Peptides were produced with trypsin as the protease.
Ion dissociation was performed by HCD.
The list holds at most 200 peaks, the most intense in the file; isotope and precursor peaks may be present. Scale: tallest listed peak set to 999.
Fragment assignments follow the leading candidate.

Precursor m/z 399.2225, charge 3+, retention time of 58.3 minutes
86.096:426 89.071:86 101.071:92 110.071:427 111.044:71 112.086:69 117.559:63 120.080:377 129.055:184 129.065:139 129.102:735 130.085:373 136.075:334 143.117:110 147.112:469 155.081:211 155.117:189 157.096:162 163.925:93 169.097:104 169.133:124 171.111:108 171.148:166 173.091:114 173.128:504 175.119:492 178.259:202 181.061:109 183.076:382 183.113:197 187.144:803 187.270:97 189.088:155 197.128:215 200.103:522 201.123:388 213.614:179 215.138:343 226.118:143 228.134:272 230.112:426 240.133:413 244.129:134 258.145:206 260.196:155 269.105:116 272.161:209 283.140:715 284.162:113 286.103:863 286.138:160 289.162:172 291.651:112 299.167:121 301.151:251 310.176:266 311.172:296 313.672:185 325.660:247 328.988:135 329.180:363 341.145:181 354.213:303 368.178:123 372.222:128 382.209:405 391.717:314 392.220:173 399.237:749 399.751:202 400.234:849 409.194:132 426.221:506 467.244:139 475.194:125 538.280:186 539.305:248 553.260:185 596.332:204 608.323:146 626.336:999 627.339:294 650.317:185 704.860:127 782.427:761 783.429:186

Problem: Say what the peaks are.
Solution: 86.096 imm. L/I; 101.071 imm. Q; 110.071 imm. H; 112.086 imm. R-NH3; 175.119 y1; 183.076 b2-NH3; 200.103 b2; 213.614 y3++; 226.118 GVS-H2O internal; 244.129 GVS internal; 272.161 TLG internal; 283.140 b3-H2O; 289.162 y2; 301.151 b3; 313.672 y5++; 391.717 y7++; 392.220 y7++ isotope; 409.194 y3-NH3; 426.221 y3; 539.305 y4; 608.323 y5-H2O; 626.336 y5; 627.339 y5 isotope; 782.427 y7; 783.429 y7 isotope

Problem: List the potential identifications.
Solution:
1) AQTLGVSIHNR - 99%